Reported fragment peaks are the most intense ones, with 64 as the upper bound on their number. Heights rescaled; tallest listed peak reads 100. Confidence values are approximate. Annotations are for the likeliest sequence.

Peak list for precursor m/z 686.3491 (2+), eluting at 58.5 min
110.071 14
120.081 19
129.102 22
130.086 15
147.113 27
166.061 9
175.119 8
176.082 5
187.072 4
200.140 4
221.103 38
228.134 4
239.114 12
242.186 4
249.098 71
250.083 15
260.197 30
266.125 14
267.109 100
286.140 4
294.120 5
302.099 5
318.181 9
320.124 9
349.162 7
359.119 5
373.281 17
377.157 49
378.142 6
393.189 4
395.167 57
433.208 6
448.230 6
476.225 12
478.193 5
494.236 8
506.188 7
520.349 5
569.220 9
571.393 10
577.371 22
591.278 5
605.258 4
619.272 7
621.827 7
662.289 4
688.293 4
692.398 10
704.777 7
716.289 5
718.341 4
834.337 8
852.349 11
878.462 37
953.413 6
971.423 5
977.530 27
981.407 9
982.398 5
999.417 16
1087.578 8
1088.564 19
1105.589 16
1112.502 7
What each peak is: {"y1": 147.11, "y2": 260.20, "y3": 373.28, "y4": 520.35, "y5": 577.37, "y6": 692.40, "y8": 878.46, "y9": 977.53, "y10": 1105.59, "y11++": 621.83, "b2": 267.11, "b3": 395.17, "b4": 494.24, "b8": 852.35, "b9": 999.42, "b10": 1112.50, "y1-H2O": 129.10, "y1-NH3": 130.09, "y2-H2O": 242.19, "y10-H2O": 1087.58, "y10-NH3": 1088.56, "b2-H2O": 249.10, "b3-H2O": 377.16, "b3-NH3": 378.14, "b4-H2O": 476.23, "b6-H2O": 662.29, "b8-H2O": 834.34, "b9-H2O": 981.41, "b9-NH3": 982.40, "a2": 239.11, "a9": 971.42, "int. GE": 187.07, "int. QV-CO": 200.14, "int. QV": 228.13, "int. HQ": 266.13, "int. VGE": 286.14, "int. GED": 302.10, "int. GFL": 318.18, "int. DGF": 320.12, "int. GEDG": 359.12, "int. DGFL": 433.21, "immonium H": 110.07, "immonium F": 120.08}
Leading candidate: EHQVGEDGFLLK
Assignment confidence: 99%
Alternative assignments: none
Modified residues: none
Molecular formula: C61H94N16O20
Precursor error: +0.4 ppm

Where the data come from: Taxon: Homo sapiens. Sample conditions: clinical group: histologically normal; time: fetal; material: placenta; extract: basic reversed-phase peptide fractionation; method: basic reversed-phase fractionation, LTQ Orbitrap Elite; fraction: 17. MS2 fragmentation method: HCD.